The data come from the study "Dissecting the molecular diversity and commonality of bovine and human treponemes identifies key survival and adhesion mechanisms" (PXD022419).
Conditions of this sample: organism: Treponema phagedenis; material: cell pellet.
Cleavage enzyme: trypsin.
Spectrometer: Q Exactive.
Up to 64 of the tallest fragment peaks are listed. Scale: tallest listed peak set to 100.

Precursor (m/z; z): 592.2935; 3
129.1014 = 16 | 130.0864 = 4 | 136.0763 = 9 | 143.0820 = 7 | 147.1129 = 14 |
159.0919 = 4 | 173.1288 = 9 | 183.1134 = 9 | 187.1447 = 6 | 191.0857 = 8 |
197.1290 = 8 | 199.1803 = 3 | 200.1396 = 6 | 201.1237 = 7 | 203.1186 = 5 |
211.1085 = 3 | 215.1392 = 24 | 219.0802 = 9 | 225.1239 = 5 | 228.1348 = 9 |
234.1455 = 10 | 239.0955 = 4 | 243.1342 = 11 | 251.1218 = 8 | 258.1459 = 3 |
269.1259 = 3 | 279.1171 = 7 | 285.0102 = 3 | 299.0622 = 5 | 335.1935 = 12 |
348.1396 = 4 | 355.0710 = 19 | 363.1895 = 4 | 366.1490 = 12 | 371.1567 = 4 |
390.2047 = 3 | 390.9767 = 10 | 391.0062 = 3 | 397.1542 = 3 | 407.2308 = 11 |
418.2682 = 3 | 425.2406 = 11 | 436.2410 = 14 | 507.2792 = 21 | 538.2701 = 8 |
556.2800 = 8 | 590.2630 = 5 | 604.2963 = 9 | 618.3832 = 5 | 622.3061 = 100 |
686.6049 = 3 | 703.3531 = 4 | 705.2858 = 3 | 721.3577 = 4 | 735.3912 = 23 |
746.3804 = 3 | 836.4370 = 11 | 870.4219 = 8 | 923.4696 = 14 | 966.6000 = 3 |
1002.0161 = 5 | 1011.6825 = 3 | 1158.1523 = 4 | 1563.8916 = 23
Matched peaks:
147.11: y1 +K
234.15: y2 +S
335.19: y3 +T
436.24: y4 +T
507.28: y5 +A
622.31: y6 +N(+0.98)
735.39: y7 +I
836.44: y8 +T
923.47: y9 +S
243.13: b2 +EL
721.36: b6
129.10: y1-H2O
130.09: y1-NH3
604.30: y6-H2O
225.12: b2-H2O
425.24: b4-H2O
556.28: b5-H2O
703.35: b6-H2O
215.14: a2
173.13: internal-IS-CO
183.11: internal-IS-H2O
191.09: internal-SM-CO
201.12: internal-IS
219.08: internal-SM
251.12: internal-MF-CO
279.12: internal-MF
348.14: internal-SMF-H2O
366.15: internal-SMF
Assignment: ELISMFMSTIN(+0.98)ATTSK
ID confidence: confident, 99%
Alternatives: none close
Mods: deamidation on N11
Calculated monoisotopic mass: 1773.8529 Da
Share of listed intensity explained: 65%